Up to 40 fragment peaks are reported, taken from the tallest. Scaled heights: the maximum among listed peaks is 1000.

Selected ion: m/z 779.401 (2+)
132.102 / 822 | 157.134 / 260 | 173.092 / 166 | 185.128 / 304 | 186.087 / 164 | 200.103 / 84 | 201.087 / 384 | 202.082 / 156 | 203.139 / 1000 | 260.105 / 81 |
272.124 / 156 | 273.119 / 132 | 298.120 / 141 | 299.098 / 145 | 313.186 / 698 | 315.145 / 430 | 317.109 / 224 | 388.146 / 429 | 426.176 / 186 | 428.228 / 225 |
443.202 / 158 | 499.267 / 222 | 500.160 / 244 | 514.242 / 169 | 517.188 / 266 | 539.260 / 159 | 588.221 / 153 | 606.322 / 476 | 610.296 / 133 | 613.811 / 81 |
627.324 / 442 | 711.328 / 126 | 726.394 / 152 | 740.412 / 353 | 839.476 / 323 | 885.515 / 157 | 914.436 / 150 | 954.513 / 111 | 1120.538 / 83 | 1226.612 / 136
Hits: {"IAQWQLVDSNAEAL": "99%"}
Modifications: none; Chemical formula: C69H108N18O23; Protein's organism: Caulobacter vibrioides; Measured neutral mass: 1556.787 Da; Peptide ends: one end was not made by the enzyme
Annotation:
* 132.102 = y1
* 157.134 = a2
* 173.092 = AE-CO internal
* 185.128 = b2
* 186.087 = NA internal
* 200.103 = AQ internal
* 201.087 = AE internal
* 202.082 = SN internal
* 203.139 = y2
* 272.124 = AEA internal
* 273.119 = SNA internal
* 299.098 = DSN-H2O internal
* 313.186 = b3
* 315.145 = QW internal
* 317.109 = DSN internal
* 388.146 = DSNA internal
* 428.228 = WQL internal
* 443.202 = QWQ internal
* 499.267 = b4
* 514.242 = AQWQ internal
* 610.296 = b5-NH3
* 627.324 = b5
* 740.412 = b6
* 839.476 = b7
* 914.436 = y9-NH3
* 954.513 = b8
* 1226.612 = b11

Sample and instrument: Sampled organism(s): Caulobacter vibrioides. The sample: strain: NA1000 derivative; material: cells; extract: anti-FLAG co-immunoprecipitation after formaldehyde crosslinking. Protease used: trypsin. The mass spectrometer used was Q Exactive Plus, with HCD as the fragmentation method.